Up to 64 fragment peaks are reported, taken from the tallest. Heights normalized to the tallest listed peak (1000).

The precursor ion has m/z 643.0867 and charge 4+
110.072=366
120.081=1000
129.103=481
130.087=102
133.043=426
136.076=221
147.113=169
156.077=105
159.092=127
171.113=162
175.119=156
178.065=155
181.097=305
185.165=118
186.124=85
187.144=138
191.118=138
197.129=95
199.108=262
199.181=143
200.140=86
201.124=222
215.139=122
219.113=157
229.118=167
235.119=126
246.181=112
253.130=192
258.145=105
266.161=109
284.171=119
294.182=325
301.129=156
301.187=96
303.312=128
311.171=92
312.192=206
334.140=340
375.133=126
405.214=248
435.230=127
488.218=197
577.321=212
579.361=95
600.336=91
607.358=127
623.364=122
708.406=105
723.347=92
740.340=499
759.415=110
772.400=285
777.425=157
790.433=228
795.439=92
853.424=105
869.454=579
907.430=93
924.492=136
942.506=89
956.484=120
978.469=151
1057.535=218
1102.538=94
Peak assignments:
147.113: y1 +K
284.171: y2 +H
772.400: y6
869.454: y7 +P
435.230: y7^2+
956.484: y8 +S
1057.535: y9 +T
607.358: b6
708.406: b7 +T
795.439: b8 +S
942.506: b9 +F
1102.538: b10 +C[Carbamidomethyl]
129.103: y1-H2O
130.087: y1-NH3
266.161: y2-H2O
777.425: b8-H2O
924.492: b9-H2O
199.181: a2
579.361: a6
258.145: int GVT
294.182: int PTL-H2O
312.192: int PTL
723.347: int PPEVYH
110.072: imm H
120.081: imm F
133.043: imm C(cam)
136.076: imm Y
Hits:
1) LLSHGVTSFC[Carbamidomethyl]PTLVTSPPEVYHK (confidence 99%)
Modified residues: carbamidomethylation on C10
Chemical formula: C117H181N29O34S
Monoisotopic mass: 2568.3046 Da
Precursor mass error: +5.1 ppm
Backbone bonds with an ion: 11 of 22
Organism: Mus musculus
Order not fixed by the main ion series: L1-V6, P11-V14, P18-Y21

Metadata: Biological source: Mus musculus. Conditions of this sample: strain: C57BL/6J; material: isolated lung alveolar type 2 cells; genotype: wild type (WT/CreERT). The protease used was trypsin. Instrument = Q Exactive HF; fragmentation = HCD.